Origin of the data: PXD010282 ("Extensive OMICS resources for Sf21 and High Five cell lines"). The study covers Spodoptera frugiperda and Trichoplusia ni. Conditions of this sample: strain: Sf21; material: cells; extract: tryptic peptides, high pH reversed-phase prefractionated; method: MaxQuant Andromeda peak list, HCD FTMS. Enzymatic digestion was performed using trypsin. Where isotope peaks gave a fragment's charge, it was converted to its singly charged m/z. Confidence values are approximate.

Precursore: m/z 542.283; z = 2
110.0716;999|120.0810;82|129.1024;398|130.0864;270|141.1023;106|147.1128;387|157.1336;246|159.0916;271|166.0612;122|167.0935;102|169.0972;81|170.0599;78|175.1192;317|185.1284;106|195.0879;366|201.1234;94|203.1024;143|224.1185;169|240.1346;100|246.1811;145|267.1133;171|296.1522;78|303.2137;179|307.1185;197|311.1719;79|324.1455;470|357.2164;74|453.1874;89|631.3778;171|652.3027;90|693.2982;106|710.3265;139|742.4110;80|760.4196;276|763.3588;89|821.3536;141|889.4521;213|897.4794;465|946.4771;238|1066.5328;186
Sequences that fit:
- WHESGLQVK	99%
PTMs: none
Elemental formula: C49H74N14O14
Share of listed intensity explained: 55%
Backbone bonds with an ion: 6 of 8
Protein match: Eukaryotic translation initiation factor 4 gamma 3 isoform X1 (LOC118281452, A0A9R0DKE6)
Location: 1638-1646
Taxon: Spodoptera frugiperda
Precursor neutral mass: 1082.551 Da
Residues whose order the peaks leave open: S4-L6
Peak assignments:
110.0716 imm H
324.1455 b2
897.4794 y8
129.1024 y1-H2O
147.1128 y1
760.4196 y7
159.0916 imm W
130.0864 y1-NH3
631.3778 y6
246.1811 y2
821.3536 b7-NH3
710.3265 b6
453.1874 b3
742.4110 y7-H2O
296.1522 a2
357.2164 y3-NH3